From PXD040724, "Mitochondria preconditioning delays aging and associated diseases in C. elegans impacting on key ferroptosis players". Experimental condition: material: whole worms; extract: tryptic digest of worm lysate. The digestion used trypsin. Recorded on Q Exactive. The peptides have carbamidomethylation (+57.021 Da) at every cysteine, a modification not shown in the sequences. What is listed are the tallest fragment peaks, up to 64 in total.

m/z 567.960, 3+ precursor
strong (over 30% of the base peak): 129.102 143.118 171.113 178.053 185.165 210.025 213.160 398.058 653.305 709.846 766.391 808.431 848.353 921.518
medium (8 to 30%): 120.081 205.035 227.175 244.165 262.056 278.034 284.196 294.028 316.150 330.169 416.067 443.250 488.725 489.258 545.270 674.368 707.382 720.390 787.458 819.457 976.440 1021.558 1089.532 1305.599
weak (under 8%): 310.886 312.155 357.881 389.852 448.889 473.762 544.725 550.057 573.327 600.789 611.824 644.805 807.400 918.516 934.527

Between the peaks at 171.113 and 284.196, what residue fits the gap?
Gap of 113.083 observed, consistent with residue mass 113.084 for leucine or isoleucine (L/I).

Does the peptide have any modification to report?
Nope.

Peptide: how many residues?
The peptide is 14 residues long.

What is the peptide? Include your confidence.
AVLLSELKDEDWQR (90%)

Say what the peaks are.
143.118: a2
171.113: b2
284.196: b3
443.250: int(LLSE)
488.725: y7(2+)
489.258: y3
545.270: y8(2+)
600.789: y9-H2O(2+)
653.305: y10(2+)
709.846: y11(2+)
766.391: y12(2+)
807.400: y13-NH3(2+)
848.353: y6
976.440: y7
1089.532: y8
1305.599: y10
Probable second peptide in the scan: SDIVFTIDPK (2+), giving y2 244.165, b3 316.150, y5 573.327, y6 720.390, y7 819.457